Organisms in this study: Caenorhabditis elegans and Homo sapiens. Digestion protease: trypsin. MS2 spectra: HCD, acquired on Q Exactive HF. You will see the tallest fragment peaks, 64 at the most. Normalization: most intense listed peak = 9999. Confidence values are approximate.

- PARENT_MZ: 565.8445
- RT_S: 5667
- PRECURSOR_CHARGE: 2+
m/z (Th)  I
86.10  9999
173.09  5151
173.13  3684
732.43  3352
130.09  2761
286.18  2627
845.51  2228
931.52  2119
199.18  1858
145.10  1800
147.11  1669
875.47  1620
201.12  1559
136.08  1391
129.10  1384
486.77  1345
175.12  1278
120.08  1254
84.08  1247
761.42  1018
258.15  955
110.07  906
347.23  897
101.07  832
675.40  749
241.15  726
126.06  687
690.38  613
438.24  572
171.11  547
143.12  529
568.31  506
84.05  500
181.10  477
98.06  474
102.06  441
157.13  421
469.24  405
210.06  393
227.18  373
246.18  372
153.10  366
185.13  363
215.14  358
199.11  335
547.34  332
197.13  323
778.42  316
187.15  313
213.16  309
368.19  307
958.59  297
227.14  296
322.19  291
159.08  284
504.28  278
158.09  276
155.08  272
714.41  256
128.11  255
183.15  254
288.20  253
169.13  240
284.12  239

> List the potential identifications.
1. TAIIGGASLTVK, 99%

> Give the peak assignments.
* 86.10 = imm(L/I)
* 173.09 = b2
* 173.13 = int SL-CO
* 732.43 = y8
* 130.09 = y1-NH3
* 286.18 = b3
* 845.51 = y9
* 199.18 = int II-CO
* 145.10 = a2
* 147.11 = y1
* 201.12 = int SL
* 129.10 = y1-H2O
* 84.08 = imm(K-NH3)
* 347.23 = y3
* 675.40 = y7
* 171.11 = int IG
* 143.12 = int IG-CO
* 157.13 = int AI-CO
* 227.18 = int II
* 246.18 = y2
* 185.13 = int AI
* 215.14 = int LT
* 547.34 = y5
* 197.13 = int LT-H2O
* 187.15 = int LT-CO
* 958.59 = y10
* 159.08 = int AS
* 155.08 = b2-H2O
* 714.41 = y8-H2O